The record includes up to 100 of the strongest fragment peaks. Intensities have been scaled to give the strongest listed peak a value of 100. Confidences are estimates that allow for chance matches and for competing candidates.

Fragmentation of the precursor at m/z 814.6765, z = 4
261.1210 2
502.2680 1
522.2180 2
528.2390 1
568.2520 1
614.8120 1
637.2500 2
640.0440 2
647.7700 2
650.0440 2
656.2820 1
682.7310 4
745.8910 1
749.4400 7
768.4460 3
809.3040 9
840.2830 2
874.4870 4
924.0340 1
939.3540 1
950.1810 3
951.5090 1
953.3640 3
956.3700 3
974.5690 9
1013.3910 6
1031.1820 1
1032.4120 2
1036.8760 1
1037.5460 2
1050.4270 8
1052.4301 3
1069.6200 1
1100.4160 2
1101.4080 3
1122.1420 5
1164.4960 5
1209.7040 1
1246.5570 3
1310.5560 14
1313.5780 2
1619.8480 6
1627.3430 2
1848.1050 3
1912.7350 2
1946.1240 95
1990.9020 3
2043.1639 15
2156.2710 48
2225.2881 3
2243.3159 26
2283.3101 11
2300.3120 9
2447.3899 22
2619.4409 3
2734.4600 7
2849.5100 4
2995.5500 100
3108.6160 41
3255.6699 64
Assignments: 2995.5500 (b28) | 1946.1240 (b18) | 3255.6699 (p) | 2156.2710 (b20) | 3108.6160 (b29) | 2243.3159 (b21) | 2447.3899 (b23) | 2043.1639 (b19) | 1310.5560 (y12) | 2283.3101 (b22-NH3) | 809.3040 (y7) | 2300.3120 (b22) | 2734.4600 (b26) | 1013.3910 (y9) | 1122.1420 (b21^2) | 1246.5570 (y12-CH4SO) | 956.3700 (y8) | 2225.2881 (b21-H2O) | 2619.4409 (b25) | 950.1810 (b27^3) | 637.2500 (y5) | 522.2180 (y4) | 1100.4160 (y10) | 502.2680 (PISGF internal) | 1069.6200 (b20-H2O^2) | 1036.8760 (b29^3) | 939.3540 (y8-NH3) | 924.0340 (b17^2)
Peptide call: VSGFIKKIGYNPKAVPFVPISGFN[Deamidated]GDNM[Oxidation]LE (fairly confident)
PTMs: deamidation on N24 and oxidation on M28
Share of listed intensity explained: 84%
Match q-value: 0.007
Protein: Elongation factor 1-alpha (eef-1A.1, P53013)
Residues: 174-203
Protein's organism: Caenorhabditis elegans
Order taken from the database: V1-F17, N24-G25

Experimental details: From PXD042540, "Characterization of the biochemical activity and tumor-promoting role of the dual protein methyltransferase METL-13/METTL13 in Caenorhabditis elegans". Biological source: Caenorhabditis elegans. Protease used: Glu-C.